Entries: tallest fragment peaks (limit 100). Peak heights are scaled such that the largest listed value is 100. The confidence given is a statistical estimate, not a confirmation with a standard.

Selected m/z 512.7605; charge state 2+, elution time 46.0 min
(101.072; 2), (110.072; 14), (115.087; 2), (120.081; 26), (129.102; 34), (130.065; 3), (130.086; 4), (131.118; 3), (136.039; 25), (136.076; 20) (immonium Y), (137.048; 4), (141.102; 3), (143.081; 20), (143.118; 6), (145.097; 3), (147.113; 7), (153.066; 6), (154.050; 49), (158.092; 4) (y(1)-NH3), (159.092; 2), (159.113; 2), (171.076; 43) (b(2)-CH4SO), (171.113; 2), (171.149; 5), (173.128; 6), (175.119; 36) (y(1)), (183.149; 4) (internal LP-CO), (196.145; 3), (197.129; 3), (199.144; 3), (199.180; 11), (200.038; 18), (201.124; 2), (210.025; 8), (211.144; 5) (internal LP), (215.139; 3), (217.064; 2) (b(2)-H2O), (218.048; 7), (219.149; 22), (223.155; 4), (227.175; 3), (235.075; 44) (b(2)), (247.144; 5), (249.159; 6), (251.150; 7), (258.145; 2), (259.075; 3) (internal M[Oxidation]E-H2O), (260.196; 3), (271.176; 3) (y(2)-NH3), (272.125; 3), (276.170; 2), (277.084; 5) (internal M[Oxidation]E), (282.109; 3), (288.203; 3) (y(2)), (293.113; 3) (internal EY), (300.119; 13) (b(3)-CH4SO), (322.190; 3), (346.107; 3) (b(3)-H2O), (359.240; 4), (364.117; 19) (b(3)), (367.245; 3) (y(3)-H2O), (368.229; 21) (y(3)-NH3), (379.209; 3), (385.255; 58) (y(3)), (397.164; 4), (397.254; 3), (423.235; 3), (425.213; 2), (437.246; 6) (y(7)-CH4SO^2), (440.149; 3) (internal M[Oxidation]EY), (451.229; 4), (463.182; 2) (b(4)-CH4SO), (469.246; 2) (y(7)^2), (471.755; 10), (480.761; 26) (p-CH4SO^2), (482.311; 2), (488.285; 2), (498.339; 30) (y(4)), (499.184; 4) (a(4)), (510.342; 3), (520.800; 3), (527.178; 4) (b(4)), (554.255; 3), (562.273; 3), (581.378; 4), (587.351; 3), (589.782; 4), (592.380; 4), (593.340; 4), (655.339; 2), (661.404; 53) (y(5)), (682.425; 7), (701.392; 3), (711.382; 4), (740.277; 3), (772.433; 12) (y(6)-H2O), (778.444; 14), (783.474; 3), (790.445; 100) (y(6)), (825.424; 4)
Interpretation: SM[Oxidation]EYLPLR, confident, 99%
Modified residues: oxidation on M2; Formula: C45H73N11O14S; Calculated monoisotopic mass: 1023.5059 Da; Error: +0.5 ppm; Cleavages seen: 7 of 7; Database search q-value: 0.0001; Observed mass: 1023.506 Da

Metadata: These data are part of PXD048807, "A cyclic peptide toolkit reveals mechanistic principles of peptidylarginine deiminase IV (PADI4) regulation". Organism(s): Mus musculus. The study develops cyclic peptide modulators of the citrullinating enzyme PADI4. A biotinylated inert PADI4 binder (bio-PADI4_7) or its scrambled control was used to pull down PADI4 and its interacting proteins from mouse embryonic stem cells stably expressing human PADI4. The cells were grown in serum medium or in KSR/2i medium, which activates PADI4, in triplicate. Experimental condition: strain: E14 mouse embryonic stem cells; material: cell lysate; genotype: stable expression of human PADI4; extract: cyclic peptide pull-down. The peptides result from digestion with trypsin. Tandem mass spectra were obtained on Q Exactive by means of HCD fragmentation.